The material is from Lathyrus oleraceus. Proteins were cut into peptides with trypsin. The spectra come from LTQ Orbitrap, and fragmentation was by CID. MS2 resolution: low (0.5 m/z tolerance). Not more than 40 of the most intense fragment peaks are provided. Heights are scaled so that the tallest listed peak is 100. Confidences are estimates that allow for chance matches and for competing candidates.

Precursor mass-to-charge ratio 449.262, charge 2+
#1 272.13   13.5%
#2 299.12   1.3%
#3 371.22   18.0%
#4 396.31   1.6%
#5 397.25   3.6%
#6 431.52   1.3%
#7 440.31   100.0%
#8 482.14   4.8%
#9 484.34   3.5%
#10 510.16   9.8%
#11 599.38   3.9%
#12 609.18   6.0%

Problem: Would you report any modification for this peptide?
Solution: No modifications to list.

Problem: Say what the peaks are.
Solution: 272.13: y2 +PR, 371.22: y3 +V, 484.34: y4 +I, 599.38: y5 +D, 299.12: b3 +QGL, 397.25: b4-NH3, 510.16: b5-NH3, 609.18: b6-NH3, 440.31: prec-H2O^2+

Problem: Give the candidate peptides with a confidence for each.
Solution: QGLDIVPR - 99%

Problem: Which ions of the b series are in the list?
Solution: b3.